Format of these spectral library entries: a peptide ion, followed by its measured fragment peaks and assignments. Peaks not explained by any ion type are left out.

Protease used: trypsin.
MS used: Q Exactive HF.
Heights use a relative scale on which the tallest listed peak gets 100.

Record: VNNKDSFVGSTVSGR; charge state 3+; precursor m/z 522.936
120.081 100 [Imm-F]
158.091 34 [y1-NH3]
175.119 91 [y1]
186.122 17 [a2]
214.120 19 [b2]
232.138 16 [y2]
302.146 26 [y3-NH3]
319.171 46 [y3]
418.242 44 [y4]
519.287 34 [y5]
620.313 16 [y12^2]
645.329 18 [y7-H2O]
663.345 75 [y7]
762.406 25 [y8]
Conf.: 99%

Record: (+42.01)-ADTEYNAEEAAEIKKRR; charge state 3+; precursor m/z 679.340
136.076 64 [Imm-Y]
158.092 12 [y1-NH3]
175.119 100 [y1]
186.087 10 [int. NA]
189.087 62 [int. DT-CO]
199.071 95 [int. DT-H2O]
201.086 9 [a2]
203.103 20 [int. TE-CO]
213.086 22 [int. TE-H2O]
217.081 23 [int. DT]
229.082 56 [b2]
231.096 25 [int. TE]
250.118 33 [int. YN-CO]
278.113 30 [int. YN]
302.133 15 [a3]
312.119 92 [b3-H2O]
328.111 36 [int. DTE-H2O]
330.129 30 [b3]
346.123 8 [int. DTE]
441.160 44 [b4-H2O]
442.286 9 [y3-NH3]
459.173 12 [b4]
478.190 8 [int. EYNA]
486.309 15 [y8^2]
550.827 19 [y9^2]
570.381 13 [y4-NH3]
606.345 8 [y10-H2O^2]
615.350 12 [y10^2]
650.866 30 [y11^2]
683.466 10 [y5-NH3]
699.377 13 [y12-NH3^2]
700.494 14 [y5]
707.891 53 [y12^2]
780.907 22 [y13-NH3^2]
789.421 99 [y13^2]
844.938 11 [y14-H2O^2]
845.422 9 [y14-NH3^2]
853.950 35 [y14^2]
904.459 22 [y15^2]
Conf.: 99%

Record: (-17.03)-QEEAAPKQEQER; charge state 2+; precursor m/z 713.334
175.119 15 [y1]
201.088 13 [int. EA]
213.088 7 [a2]
226.156 35 [int. PK]
241.083 40 [b2]
354.212 8 [int. PKQ]
370.126 77 [b3]
432.222 11 [y3]
441.164 27 [b4]
457.742 9 [y7^2]
458.240 9 [y7^2 isotope]
561.264 10 [y4]
689.328 32 [y5]
817.421 13 [y6]
914.471 100 [y7]
Conf.: 99%

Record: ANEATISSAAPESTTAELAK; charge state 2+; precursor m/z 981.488
129.102 33 [y1-H2O]
130.087 10 [y1-NH3]
147.113 14 [y1]
155.082 10 [int. AT-H2O]
157.133 11 [int. LA-CO]
169.061 20 [b2-NH3]
173.092 20 [int. AT]
185.127 9 [int. LA]
186.087 48 [b2]
201.087 13 [int. EA]
215.139 12 [int. TI]
218.150 16 [y2]
226.084 12 [int. NE-H2O]
227.103 19 [int. PE]
244.093 32 [int. NE]
284.125 20 [int. EAT-H2O]
297.119 18 [b3-H2O]
298.103 18 [b3-NH3]
302.135 12 [int. EAT]
314.134 13 [int. PES]
315.130 70 [b3]
331.233 9 [y3]
369.142 22 [b4-NH3]
386.166 15 [b4]
416.178 9 [int. NEAT]
460.277 22 [y4]
469.204 39 [b5-H2O]
470.191 10 [b5-NH3]
487.213 20 [b5]
531.313 19 [y5]
582.288 16 [b6-H2O]
587.269 12 [int. PESTTA]
632.360 16 [y6]
733.412 12 [y7]
820.443 23 [y8]
1046.538 100 [y10]
1117.567 36 [y11]
1188.610 19 [y12]
1275.635 14 [y13]
1276.638 16 [y13 isotope]
1362.669 40 [y14]
1475.753 11 [y15]
Conf.: 99%

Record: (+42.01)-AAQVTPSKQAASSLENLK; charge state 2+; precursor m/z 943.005
129.102 66 [y1-H2O]
147.112 16 [y1]
157.097 10 [a2]
185.092 59 [b2]
260.195 15 [y2]
313.151 100 [b3]
313.187 18 [int. PSK]
329.181 10 [int. QVT]
374.241 16 [y3]
412.218 33 [b4]
513.268 24 [b5]
616.370 9 [y5]
790.431 9 [y7]
1372.732 28 [y13]
Conf.: 99%